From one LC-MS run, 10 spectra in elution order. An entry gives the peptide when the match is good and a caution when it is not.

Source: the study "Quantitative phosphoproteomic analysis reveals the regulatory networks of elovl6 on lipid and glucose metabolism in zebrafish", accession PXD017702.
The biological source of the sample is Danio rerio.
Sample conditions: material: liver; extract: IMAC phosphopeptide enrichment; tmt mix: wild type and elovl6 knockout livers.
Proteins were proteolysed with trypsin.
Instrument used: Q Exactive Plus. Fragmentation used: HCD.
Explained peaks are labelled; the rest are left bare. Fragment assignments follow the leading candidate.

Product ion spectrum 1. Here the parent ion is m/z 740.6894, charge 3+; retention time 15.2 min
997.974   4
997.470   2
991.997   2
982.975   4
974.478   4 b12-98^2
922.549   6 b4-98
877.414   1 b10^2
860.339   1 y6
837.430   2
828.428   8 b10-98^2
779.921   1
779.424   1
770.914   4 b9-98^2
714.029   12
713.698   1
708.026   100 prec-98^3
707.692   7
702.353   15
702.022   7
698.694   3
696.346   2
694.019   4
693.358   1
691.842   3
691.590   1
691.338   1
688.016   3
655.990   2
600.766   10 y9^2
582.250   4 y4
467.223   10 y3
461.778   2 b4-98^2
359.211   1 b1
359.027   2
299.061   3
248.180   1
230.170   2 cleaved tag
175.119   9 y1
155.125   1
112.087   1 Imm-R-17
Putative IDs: {"[+229.1629]-EK[+229.1629]HS[+79.9663]PSRYDDYER": "very high"}

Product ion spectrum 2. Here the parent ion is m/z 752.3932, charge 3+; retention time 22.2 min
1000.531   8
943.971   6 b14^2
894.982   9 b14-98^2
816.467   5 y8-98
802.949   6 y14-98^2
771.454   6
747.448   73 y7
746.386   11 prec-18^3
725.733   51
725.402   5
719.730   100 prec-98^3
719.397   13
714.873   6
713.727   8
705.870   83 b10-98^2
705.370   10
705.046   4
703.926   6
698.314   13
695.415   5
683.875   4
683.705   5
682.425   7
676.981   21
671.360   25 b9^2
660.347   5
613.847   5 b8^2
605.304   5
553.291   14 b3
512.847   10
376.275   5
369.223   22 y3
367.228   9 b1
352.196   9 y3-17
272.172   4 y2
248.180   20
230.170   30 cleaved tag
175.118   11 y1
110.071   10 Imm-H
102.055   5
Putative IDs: {"[+229.1629]-HADTGTGK[+229.1629]DS[+79.9663]PPAIPPR": "very high"}

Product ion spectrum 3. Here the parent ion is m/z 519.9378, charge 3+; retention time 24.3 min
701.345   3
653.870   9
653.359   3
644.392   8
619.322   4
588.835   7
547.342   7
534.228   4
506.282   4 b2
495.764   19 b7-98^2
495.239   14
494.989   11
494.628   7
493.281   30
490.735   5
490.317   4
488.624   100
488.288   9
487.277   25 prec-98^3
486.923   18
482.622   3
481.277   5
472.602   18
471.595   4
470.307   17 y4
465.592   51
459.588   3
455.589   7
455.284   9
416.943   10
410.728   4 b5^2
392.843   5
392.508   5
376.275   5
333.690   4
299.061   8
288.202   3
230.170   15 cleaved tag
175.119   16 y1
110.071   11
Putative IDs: {"[+229.1629]-FETGRTS[+79.9663]PVVR": "high", "[+229.1629]-FETGRT[+79.9663]SPVVR": "very low"}

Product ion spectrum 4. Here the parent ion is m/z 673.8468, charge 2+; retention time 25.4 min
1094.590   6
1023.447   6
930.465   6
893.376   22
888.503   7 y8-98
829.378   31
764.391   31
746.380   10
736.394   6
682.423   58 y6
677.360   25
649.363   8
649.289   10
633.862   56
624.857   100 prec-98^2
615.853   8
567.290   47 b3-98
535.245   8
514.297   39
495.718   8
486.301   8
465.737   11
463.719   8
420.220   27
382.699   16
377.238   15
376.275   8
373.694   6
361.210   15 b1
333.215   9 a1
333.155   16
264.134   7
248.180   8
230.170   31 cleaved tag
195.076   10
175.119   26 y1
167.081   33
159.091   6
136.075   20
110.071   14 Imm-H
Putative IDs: {"[+229.1629]-MHS[+79.9663]PPTIVR": "high"}

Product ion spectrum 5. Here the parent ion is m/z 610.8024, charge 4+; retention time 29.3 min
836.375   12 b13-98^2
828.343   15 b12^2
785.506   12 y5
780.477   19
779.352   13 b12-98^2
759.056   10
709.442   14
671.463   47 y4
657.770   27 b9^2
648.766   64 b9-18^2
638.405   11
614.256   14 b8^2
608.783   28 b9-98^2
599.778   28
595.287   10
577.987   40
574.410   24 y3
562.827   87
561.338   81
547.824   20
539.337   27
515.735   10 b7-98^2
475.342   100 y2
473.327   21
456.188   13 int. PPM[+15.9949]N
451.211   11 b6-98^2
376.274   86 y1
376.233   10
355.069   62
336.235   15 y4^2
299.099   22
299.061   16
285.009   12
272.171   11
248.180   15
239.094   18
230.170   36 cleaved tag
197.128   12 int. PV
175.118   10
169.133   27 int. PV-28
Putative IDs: {"[+229.1629]-S[+79.9663]DSREDEVSPPM[+15.9949]NPVVK[+229.1629]": "low", "[+229.1629]-SDS[+79.9663]REDEVSPPM[+15.9949]NPVVK[+229.1629]": "low"}

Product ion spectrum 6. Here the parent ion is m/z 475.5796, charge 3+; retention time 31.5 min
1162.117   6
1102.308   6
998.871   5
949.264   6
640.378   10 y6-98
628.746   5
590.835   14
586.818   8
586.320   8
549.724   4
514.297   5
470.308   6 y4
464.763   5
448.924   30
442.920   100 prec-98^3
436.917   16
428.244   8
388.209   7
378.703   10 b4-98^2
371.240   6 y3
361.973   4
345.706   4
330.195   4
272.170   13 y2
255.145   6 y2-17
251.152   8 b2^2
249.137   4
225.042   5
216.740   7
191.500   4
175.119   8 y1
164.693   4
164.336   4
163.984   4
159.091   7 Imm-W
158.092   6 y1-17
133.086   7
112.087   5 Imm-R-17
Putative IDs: {"[+229.1629]-DRWS[+79.9663]TVVPR": "high", "[+229.1629]-DRWST[+79.9663]VVPR": "very low"}

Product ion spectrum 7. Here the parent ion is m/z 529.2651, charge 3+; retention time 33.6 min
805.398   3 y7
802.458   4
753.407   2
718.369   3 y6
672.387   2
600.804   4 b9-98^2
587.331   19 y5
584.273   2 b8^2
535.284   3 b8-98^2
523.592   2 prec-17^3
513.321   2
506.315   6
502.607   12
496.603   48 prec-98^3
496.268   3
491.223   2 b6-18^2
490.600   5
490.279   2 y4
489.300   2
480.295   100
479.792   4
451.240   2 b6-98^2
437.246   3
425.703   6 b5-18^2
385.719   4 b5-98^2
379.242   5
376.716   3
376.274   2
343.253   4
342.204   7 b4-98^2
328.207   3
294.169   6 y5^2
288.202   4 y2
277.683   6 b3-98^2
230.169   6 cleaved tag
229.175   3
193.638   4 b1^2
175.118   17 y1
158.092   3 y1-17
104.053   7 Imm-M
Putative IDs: {"[+229.1629]-RVS[+79.9663]ESMPAMLR": "very high"}

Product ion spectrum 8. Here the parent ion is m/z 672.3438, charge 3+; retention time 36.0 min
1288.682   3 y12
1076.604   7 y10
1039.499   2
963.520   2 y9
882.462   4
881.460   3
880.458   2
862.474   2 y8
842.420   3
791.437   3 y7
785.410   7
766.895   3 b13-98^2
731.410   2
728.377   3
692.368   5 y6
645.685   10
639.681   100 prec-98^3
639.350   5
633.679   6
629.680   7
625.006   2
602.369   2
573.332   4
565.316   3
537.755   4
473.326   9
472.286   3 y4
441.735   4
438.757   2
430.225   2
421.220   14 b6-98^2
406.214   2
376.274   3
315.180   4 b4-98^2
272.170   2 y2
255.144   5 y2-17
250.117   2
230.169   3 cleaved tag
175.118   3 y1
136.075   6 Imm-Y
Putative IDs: {"[+229.1629]-S[+79.9663]SSRPDLTAVGYSLPR": "low", "[+229.1629]-SS[+79.9663]SRPDLTAVGYSLPR": "very low", "[+229.1629]-SSS[+79.9663]RPDLTAVGYSLPR": "very low"}

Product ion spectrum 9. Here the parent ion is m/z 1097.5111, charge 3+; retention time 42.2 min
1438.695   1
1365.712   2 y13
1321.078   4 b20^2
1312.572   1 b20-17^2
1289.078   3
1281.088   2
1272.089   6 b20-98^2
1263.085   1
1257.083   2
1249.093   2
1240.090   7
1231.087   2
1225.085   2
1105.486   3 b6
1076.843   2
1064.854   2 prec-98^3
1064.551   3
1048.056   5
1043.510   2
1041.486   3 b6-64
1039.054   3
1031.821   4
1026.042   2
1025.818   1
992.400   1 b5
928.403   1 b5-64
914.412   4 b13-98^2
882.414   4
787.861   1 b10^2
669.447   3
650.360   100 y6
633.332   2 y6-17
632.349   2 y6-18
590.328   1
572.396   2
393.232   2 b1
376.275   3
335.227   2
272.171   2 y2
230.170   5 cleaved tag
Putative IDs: {"[+229.1629]-YC[+57.0215]M[+15.9949]EYIPESRPSS[+79.9663]PTAFALDPPPSPR": "moderate", "[+229.1629]-YC[+57.0215]M[+15.9949]EYIPESRPS[+79.9663]SPTAFALDPPPSPR": "very low"}

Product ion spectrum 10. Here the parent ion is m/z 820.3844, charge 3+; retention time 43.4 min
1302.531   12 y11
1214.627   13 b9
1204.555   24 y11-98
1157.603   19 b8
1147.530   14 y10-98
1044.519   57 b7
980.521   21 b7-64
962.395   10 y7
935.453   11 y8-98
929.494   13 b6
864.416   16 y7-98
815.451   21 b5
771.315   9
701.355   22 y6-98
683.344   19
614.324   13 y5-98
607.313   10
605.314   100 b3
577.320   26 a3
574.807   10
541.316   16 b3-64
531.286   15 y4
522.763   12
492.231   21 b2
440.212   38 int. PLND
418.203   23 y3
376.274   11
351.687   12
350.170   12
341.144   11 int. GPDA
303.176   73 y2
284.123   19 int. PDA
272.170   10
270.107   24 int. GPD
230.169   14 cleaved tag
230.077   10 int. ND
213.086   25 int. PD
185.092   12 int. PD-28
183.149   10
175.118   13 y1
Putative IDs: {"[+229.1629]-DM[+15.9949]IPLNDIGPDAYST[+79.9663]IDQR": "high", "[+229.1629]-DM[+15.9949]IPLNDIGPDAYS[+79.9663]TIDQR": "very low"}